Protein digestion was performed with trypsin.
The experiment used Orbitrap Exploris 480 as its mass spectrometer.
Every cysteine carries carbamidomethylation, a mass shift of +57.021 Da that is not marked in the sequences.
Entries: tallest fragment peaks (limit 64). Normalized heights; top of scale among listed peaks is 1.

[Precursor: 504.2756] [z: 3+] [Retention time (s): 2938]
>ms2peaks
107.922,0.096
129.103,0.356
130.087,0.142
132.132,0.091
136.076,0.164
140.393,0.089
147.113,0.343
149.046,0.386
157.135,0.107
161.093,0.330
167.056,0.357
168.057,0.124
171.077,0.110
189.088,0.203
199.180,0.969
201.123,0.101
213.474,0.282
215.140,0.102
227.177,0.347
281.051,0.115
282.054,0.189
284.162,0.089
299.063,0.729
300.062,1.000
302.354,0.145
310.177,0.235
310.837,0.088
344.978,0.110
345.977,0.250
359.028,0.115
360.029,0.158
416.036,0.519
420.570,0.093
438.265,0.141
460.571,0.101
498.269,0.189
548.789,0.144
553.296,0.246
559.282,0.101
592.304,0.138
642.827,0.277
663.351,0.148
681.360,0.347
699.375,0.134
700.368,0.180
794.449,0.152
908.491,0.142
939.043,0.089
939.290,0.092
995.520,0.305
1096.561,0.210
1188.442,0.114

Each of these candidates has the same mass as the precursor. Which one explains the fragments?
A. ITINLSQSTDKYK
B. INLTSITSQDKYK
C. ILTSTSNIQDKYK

C: ILTSTSNIQDKYK.

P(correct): 0.99
Interpreted peaks: a2 (199.180) | y1-H2O (129.103) | b2 (227.177) | y5 (681.360) | y1 (147.113) | TS-CO internal (161.093) | y8 (995.520) | y11++ (642.827) | y4 (553.296) | y2 (310.177) | y9 (1096.561) | TS internal (189.088) | y8++ (498.269) | Imm-Y (136.076) | y6 (794.449) | y5-H2O (663.351) | y9++ (548.789) | y1-NH3 (130.087) | y7 (908.491) | y3 (438.265) | y10++ (592.304) | y12++ (699.375) | TS-H2O internal (171.077) | LT internal (215.140)